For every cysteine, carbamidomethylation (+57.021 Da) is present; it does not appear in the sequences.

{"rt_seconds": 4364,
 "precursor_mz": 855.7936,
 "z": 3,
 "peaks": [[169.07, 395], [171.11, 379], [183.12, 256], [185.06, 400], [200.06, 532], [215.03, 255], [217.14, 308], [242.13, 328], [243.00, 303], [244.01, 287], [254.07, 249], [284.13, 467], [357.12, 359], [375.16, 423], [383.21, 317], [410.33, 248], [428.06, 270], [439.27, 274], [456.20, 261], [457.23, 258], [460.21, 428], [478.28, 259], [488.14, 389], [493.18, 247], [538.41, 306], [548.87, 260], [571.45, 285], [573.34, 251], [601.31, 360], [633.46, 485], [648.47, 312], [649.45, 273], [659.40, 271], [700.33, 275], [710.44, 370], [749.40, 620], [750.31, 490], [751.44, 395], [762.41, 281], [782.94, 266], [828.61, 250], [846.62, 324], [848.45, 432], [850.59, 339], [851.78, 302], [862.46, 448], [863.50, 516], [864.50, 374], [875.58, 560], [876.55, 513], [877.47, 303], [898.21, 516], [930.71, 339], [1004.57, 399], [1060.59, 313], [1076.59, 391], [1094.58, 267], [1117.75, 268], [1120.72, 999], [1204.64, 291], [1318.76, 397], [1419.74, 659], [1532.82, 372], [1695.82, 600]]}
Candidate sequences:
1. AVLMENIVYLTNSLELEHIEVK[+8.0142] | high, 99%
Mods: a heavy SILAC label on K22 | Molecular formula: C109[13C]6H189N25[15N]2O36S | Theoretical neutral mass: 2564.3651 Da | Cleavages seen: 15 of 21 | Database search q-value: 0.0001 | Protein match: Leucine--tRNA ligase, cytoplasmic (LARS1, Q9P2J5) | Residues: 1018-1039 | Organism: Homo sapiens | Neutral mass: 2564.359 Da
Explained peaks: y12 1419.74, y14 1695.82, y7 875.58, y15^2 898.21, y5 633.46, b3 284.13, y14^2 848.45, y8 1004.57, y11 1318.76, b2 171.11, y13 1532.82, y12^2 710.44, y3 383.21, y10 1204.64, y6 762.41, y9 1117.75, y4-H2O 478.28, y2 254.07

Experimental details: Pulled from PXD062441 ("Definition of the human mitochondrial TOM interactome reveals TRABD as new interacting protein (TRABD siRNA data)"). The material is from Homo sapiens. Conditions of this sample: strain: HEK293 Flp-In T-REx; material: whole cell lysate; medium: SILAC DMEM high glucose with 10% dialyzed FBS; time: 72 h after siRNA transfection; silac mix: TRABD siRNA versus non-targeting siRNA. Proteins were subjected to digestion with trypsin. Instrument: Orbitrap Ascend (fragmentation by HCD). Fragment masses are of low resolution, good to about 0.5 m/z.